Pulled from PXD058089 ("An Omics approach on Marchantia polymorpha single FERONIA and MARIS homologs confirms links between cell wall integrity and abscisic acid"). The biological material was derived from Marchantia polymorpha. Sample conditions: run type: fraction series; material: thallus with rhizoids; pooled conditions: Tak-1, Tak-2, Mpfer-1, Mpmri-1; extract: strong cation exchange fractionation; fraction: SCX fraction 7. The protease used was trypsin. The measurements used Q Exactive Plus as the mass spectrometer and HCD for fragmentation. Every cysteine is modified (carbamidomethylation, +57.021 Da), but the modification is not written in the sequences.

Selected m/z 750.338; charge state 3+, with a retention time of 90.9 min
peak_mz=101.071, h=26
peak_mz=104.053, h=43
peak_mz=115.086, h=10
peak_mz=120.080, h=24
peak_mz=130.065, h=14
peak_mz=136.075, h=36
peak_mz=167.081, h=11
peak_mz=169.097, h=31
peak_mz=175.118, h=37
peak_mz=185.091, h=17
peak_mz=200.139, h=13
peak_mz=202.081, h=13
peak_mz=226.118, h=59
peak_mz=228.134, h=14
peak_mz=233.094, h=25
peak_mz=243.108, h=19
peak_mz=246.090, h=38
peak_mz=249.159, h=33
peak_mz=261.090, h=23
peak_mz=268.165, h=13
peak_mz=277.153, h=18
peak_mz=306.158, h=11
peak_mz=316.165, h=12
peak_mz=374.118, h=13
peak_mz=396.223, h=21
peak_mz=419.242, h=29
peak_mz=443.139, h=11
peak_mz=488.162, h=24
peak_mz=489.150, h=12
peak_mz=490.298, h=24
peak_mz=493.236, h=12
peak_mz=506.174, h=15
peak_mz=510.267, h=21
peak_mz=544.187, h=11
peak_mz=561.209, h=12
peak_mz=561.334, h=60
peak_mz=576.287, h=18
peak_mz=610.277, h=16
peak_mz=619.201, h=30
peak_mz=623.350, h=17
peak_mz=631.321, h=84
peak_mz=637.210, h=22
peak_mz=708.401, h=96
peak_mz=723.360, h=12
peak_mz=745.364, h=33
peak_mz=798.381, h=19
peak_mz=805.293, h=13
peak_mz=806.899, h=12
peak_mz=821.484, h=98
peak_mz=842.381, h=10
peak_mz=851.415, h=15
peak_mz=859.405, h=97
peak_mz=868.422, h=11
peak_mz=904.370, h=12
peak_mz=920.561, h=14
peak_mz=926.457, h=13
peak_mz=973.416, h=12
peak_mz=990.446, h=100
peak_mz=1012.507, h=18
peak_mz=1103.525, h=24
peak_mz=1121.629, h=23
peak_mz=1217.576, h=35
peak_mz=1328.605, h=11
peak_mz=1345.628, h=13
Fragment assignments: 101.071 -> immonium Q; 104.053 -> immonium M; 169.097 -> int PA; 175.118 -> y1; 200.139 -> int VQ-28; 228.134 -> int VQ; 233.094 -> a2; 243.108 -> int QN; 246.090 -> int MN; 261.090 -> b2; 268.165 -> int PAV; 306.158 -> y2; 316.165 -> y5^2+; 374.118 -> b3-18; 396.223 -> int PAVQ; 419.242 -> y3; 488.162 -> b4-18; 489.150 -> b4-17; 506.174 -> b4; 510.267 -> int PAVQN; 619.201 -> b5-18; 623.350 -> int PAVQNL; 631.321 -> y5; 637.210 -> b5; 745.364 -> y6; 798.381 -> y14-17^2+; 805.293 -> b7; 806.899 -> y14^2+; 842.381 -> y7-17; 859.405 -> y7; 904.370 -> b8; 973.416 -> y8-17; 990.446 -> y8; 1103.525 -> y9; 1217.576 -> y10; 1328.605 -> y11-17; 1345.628 -> y11
Peptide call: EMMNMPAVQNLMNNPDLMR
Probability: 0.99
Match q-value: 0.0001
Order not shown by the fragments: E1-M2, M3-N4, P6-A7, P15-D16
Probable co-eluting peptide: LYPQPDATLQSNVLFATTLR (3+, m/z 750.07): 277.153 -> b2; 490.298 -> y4; 561.334 -> y5; 708.401 -> y6; 821.484 -> y7; 1121.629 -> y10